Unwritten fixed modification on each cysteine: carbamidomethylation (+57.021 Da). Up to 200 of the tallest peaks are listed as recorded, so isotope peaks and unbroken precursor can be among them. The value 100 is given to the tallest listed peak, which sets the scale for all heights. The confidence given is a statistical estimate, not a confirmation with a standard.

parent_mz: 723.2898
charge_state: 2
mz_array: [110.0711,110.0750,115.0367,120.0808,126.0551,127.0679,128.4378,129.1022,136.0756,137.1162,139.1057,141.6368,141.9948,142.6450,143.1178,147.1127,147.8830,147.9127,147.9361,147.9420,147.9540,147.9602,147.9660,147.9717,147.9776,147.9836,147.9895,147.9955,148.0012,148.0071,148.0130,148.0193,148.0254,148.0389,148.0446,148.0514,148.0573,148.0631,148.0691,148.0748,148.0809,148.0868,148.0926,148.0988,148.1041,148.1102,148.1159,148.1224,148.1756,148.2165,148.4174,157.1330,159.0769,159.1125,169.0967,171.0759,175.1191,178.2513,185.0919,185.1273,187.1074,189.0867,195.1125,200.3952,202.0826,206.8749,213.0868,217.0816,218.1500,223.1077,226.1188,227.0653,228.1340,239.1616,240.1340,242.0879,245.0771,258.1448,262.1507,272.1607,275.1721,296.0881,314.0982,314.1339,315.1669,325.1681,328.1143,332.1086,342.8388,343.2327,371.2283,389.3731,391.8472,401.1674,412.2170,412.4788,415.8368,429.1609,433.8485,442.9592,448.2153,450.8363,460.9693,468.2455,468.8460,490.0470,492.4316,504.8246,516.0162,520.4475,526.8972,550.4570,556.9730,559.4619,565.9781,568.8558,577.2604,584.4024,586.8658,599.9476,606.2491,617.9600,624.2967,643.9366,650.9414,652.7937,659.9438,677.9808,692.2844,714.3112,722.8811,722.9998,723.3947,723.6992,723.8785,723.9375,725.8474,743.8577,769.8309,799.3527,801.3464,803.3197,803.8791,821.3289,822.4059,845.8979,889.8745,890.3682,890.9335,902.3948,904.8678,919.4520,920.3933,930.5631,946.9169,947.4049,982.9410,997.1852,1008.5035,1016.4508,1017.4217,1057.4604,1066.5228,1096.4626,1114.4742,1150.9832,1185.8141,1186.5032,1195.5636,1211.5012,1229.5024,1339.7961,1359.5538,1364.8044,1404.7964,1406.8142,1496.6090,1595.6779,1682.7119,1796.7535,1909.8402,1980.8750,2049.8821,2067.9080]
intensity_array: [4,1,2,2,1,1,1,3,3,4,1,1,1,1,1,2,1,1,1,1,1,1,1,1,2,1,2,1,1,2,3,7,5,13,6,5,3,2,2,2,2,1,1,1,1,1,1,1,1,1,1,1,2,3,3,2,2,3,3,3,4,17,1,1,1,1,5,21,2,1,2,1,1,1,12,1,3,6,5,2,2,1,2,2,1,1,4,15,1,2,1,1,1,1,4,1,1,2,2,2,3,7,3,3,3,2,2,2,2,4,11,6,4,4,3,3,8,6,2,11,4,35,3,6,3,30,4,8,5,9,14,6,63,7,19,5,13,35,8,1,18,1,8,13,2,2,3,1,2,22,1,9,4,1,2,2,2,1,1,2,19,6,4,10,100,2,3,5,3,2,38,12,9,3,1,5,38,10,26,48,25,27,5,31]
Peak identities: 147.1127 = y1 | 218.1500 = y2 | 468.2455 = y4 | 714.3112 = y6 | 801.3464 = y7 | 902.3948 = y8 | 1017.4217 = y9 | 1114.4742 = y10 | 1229.5024 = y11 | 217.0816 = b2 | 332.1086 = b3 | 429.1609 = b4 | 129.1022 = y1-H2O | 1096.4626 = y10-H2O | 1211.5012 = y11-H2O | 606.2491 = y11-H2O²⁺ | 314.0982 = b3-H2O | 189.0867 = a2 | 401.1674 = a4 | 314.1339 = int. PDT | 328.1143 = int. DPD | 136.0756 = Y immonium
Candidates: {"SEDPDTSMDSYAK": "99%"}
Mods: none
Error: -0.9 ppm
Backbone bonds with an ion: 9 of 12
Species: Homo sapiens
Precursor neutral mass: 1444.565 Da
Stretches of unproven order: S1-E2, M8-D9, S10-Y11

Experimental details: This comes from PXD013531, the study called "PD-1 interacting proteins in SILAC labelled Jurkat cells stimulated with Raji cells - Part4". The sample is from Homo sapiens. The sample: strain: Jurkat T cells with heavy-labelled Raji B cells; material: PD-1-OST affinity-purified complexes from cell lysate; extract: Strep-Tactin affinity purification. enzyme=trypsin. Measurements were performed with Orbitrap Fusion Lumos as the instrument. Fragments with a clear isotope pattern were recalculated as singly charged ions.